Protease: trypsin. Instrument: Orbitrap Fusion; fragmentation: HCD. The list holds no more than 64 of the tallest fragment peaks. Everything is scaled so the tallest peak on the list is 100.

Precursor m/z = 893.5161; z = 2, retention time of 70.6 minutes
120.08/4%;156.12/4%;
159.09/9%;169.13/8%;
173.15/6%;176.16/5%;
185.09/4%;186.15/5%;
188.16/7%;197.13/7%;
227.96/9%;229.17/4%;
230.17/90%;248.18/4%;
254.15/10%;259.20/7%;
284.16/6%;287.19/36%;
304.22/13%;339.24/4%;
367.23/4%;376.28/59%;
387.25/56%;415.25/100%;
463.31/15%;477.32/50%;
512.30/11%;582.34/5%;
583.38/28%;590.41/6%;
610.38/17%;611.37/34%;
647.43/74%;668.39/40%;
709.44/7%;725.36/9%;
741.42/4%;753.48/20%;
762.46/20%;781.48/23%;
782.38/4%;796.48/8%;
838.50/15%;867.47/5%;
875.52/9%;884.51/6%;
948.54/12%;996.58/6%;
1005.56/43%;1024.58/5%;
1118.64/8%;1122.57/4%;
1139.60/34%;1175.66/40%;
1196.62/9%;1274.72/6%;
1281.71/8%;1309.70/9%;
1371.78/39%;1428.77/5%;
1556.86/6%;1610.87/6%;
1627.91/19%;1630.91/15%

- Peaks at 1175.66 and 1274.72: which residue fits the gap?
  The match is valine (V): gap 99.06, residue mass 99.07.

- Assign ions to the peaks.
  376.28 → y1
477.32 → y2
590.41 → y3
647.43 → y4
762.46 → y5
948.54 → y6
1005.56 → y7
1118.64 → y8
1175.66 → y9
1274.72 → y10
1371.78 → y11
287.19 → b1
415.25 → b2
512.30 → b3
611.37 → b4
668.39 → b5
781.48 → b6
838.50 → b7
1024.58 → b8
1139.60 → b9
1196.62 → b10
1309.70 → b11
741.42 → y12-H2O^2
1122.57 → b9-NH3
259.20 → a1
387.25 → a2
583.38 → a4
753.48 → a6
996.58 → a8
1281.71 → a11
884.51 → precursor-H2O^2
169.13 → internal PV-CO
197.13 → internal PV
254.15 → internal PVG
367.23 → internal PVGL
159.09 → Imm-W
230.17 → intact tag

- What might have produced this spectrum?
  (tmt)-GQPVGLGWDGITK(tmt) (very strong)

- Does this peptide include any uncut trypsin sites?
  No, none.

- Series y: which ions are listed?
  y1, y2, y3, y4, y5, y6, y7, y8, y9, y10 and y11.

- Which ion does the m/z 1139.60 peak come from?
  m/z: 1139.60 | Ion: b9 | Description: the first 9 residues (GQPVGLGWD), charge 1+

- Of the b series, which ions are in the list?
  b1, b2, b3, b4, b5, b6, b7, b8, b9, b10 and b11.